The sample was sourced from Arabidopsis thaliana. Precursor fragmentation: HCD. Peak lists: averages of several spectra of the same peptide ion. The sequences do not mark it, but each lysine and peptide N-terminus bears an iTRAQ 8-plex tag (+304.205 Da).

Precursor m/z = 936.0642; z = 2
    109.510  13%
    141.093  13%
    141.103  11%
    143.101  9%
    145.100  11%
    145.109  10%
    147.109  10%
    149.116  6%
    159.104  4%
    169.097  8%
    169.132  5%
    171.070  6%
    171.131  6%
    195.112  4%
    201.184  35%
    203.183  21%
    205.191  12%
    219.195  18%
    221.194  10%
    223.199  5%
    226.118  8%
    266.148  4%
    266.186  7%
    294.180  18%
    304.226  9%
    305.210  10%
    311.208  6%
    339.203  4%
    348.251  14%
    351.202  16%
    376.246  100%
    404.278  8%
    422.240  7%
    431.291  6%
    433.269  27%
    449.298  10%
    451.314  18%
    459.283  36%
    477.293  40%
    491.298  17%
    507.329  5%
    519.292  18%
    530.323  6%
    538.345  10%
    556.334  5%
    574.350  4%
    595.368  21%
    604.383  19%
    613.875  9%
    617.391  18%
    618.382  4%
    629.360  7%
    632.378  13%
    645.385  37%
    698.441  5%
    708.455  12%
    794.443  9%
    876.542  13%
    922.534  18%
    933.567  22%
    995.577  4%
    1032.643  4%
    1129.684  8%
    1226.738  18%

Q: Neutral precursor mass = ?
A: The calculation (m/z − 1.00728) × 2 returns 1870.114 Da.

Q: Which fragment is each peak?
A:
* 451.314 = y1 +K
* 538.345 = y2 +S
* 595.368 = y3 +G
* 708.455 = y4 +L
* 876.542 = y6 +PA
* 933.567 = y7 +G
* 1032.643 = y8 +V
* 1129.684 = y9 +P
* 1226.738 = y10 +P
* 613.875 = y10^2+
* 376.246 = b1 +A
* 477.293 = b2 +T
* 574.350 = b3 +P
* 645.385 = b4 +A
* 995.577 = b8
* 459.283 = b2-H2O
* 556.334 = b3-H2O
* 348.251 = a1
* 449.298 = a2
* 617.391 = a4
* 141.103 = internal PA-CO
* 169.097 = internal PA
* 195.112 = internal PP
* 226.118 = internal GPA
* 266.148 = internal PAP
* 294.180 = internal PPV
* 339.203 = internal GPAL
* 351.202 = internal PPVG
* 422.240 = internal PVGPA
* 519.292 = internal PAPPVG
* 305.210 = whole tag

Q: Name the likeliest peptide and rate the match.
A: ATPAPPVGPALGSK
Estimated confidence: high